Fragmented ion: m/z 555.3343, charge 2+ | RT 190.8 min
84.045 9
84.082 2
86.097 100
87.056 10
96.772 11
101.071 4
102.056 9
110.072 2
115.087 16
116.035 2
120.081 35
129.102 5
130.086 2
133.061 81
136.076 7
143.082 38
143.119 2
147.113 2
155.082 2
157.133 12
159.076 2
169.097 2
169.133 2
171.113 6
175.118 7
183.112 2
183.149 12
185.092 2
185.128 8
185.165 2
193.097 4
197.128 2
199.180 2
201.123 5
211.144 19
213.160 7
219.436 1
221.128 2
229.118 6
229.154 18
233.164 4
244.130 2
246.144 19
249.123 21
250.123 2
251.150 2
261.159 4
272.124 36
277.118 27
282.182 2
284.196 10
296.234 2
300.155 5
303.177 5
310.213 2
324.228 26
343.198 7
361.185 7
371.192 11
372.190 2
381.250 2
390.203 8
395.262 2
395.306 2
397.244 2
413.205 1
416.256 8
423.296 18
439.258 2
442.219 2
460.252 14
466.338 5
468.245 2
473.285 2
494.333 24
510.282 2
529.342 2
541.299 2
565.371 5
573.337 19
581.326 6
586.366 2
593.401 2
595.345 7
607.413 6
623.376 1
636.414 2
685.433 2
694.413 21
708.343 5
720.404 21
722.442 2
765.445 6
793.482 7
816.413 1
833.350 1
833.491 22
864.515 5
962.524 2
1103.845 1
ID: AAEVPLIVAIN
Confidence in the match: 98%
PTMs: none; Formula: C51H88N12O15; Precursor mass error: +4.4 ppm; Order not shown by the fragments: none
Fragment annotation: 86.10 Imm-L/I, 133.06 y1, 143.08 b2, 272.12 b3, 324.23 int PLI, 494.33 int PLIVA, 694.41 b7, 211.14 int PL, 246.14 y2, 423.30 int VPLI, 115.09 a2, 183.15 int PL-CO, 157.13 int AI-CO, 371.19 b4, 284.20 int IVA, 87.06 Imm-N, 102.06 Imm-E, 84.05 Imm-E-H2O, 185.13 int AI, 343.20 a4, 793.48 b8, 213.16 int IV, 229.12 y2-NH3, 171.11 int VA, 581.33 b6, 864.52 b9, 300.16 y3-NH3, 169.13 int VP-CO, 185.17 int IV-CO, 722.44 y7-NH3, 468.25 b5, 197.13 int VP, 244.13 a3, 310.21 int VPL, 439.26 int EVPL, 116.04 y1-NH3, 143.12 int VA-CO

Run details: The sample: organism: Synechococcus; treatment: cyanophage infection. Digest: trypsin. The spectra come from Q Exactive, and fragmentation was by HCD.